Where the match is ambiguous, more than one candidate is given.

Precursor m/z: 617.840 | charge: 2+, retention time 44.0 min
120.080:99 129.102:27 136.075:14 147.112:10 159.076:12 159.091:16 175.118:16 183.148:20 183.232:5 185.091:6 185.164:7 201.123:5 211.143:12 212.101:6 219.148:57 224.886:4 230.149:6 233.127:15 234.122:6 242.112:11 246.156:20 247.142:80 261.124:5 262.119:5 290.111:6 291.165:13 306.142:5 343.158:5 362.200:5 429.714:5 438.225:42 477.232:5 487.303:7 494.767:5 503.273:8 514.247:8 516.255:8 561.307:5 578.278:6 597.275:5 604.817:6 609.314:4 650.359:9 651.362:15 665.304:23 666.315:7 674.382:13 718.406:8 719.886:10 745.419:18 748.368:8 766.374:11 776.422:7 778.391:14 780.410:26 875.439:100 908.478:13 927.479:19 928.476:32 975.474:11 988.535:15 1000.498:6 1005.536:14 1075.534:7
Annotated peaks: 120.080 is imm. F; 129.102 is y1-H2O; 147.112 is y1; 183.148 is int(IP-CO); 201.123 is int(LS); 211.143 is int(IP); 219.148 is a2; 247.142 is b2; 362.200 is y3; 429.714 is y8-NH3 2+; 438.225 is y8 2+; 477.232 is y4; 494.767 is y9 2+; 514.247 is int(PLSTD); 578.278 is y5; 609.314 is precursor-NH3 2+; 665.304 is y6; 778.391 is y7; 875.439 is y8; 988.535 is y9
Candidate: FVIPLSTDTNK
Confidence: 0.99
Also possible: none
Mods: none
Theoretical neutral mass: 1233.6605 Da
Intensity explained: 55%
Cleavages seen: 8 of 10
Protein match: HotDog ACOT-type domain-containing protein (CELE_T07D3.9, O16725)
Residues: 84-94

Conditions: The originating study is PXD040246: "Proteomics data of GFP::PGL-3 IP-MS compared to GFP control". This sample is of Caenorhabditis elegans origin. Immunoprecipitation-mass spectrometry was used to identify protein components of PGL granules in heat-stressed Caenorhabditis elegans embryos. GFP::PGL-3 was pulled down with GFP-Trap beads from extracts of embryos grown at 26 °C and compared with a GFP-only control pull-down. Experimental condition: material: embryos; treatment: heat stress (26 °C); extract: GFP-Trap immunoprecipitation. The peptides come from proteins digested with trypsin. Mass spectrometer: Orbitrap Exploris 480. Fragmentation method: HCD.